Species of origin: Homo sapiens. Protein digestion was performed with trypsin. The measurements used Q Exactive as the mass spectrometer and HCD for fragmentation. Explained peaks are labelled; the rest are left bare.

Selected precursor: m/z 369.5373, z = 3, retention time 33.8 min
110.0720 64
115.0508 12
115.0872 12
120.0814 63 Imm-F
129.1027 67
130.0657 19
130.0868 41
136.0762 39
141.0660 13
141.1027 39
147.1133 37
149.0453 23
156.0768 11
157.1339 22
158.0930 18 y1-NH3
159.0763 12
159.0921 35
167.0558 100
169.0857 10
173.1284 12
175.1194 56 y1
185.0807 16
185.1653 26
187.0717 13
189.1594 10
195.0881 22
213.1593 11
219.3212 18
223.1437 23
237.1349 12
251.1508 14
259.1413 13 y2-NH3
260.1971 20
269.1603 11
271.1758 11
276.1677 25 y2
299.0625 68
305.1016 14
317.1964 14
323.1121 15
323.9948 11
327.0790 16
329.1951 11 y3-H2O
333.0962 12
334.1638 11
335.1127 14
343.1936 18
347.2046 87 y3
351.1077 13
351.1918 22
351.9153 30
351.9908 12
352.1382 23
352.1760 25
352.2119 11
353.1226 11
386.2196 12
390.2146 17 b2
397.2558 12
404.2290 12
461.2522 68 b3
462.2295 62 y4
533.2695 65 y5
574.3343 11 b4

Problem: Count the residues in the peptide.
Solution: Length: 9 residues.

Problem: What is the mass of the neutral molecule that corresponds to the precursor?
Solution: That works out to 1105.590 Da: (m/z − 1.00728) × 3.

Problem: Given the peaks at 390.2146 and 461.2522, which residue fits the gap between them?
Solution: The match is alanine (A): gap 71.0376, residue mass 71.0371.

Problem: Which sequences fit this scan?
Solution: K[+114.0429]FAIADATR
Posterior probability: 0.99
Next best: -

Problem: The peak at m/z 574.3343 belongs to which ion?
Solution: What appears at m/z 574.3343 is b4, namely the first 4 residues (KFAI), charge 1+.

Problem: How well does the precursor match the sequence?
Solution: Theoretical m/z 369.5366; mass error +1.9 ppm.